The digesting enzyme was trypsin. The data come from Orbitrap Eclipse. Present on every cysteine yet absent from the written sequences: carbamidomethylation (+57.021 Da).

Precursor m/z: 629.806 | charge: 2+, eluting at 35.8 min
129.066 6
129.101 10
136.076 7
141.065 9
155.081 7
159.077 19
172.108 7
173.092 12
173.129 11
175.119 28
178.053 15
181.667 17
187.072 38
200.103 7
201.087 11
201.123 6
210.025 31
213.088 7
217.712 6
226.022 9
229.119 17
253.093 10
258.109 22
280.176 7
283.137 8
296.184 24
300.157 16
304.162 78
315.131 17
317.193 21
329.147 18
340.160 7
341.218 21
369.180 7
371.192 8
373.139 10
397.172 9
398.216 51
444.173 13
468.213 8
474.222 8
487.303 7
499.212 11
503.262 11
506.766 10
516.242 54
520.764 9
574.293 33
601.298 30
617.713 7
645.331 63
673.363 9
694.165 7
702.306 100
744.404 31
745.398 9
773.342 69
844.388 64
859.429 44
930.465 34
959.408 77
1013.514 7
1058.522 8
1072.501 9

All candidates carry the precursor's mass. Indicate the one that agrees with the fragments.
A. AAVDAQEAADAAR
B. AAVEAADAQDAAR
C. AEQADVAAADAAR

It is C, AEQADVAAADAAR.

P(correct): 0.99
Labelled peaks: {"y1": 175.119, "y3": 317.193, "y5": 503.262, "y6": 574.293, "y7": 645.331, "y8": 744.404, "y9": 859.429, "y10": 930.465, "y11": 1058.522, "b2": 201.087, "b3": 329.147, "y11-H2O++": 520.764, "a2": 173.092, "int. AAD": 258.109, "int. QAD": 315.131, "int. EQAD": 444.173}
Likely also present: GEIDAAGEPDER/2 at m/z 629.78, with b2 187.072, b3 300.157, y2 304.162, y4 516.242, y6 702.306, y7 773.342, y9 959.408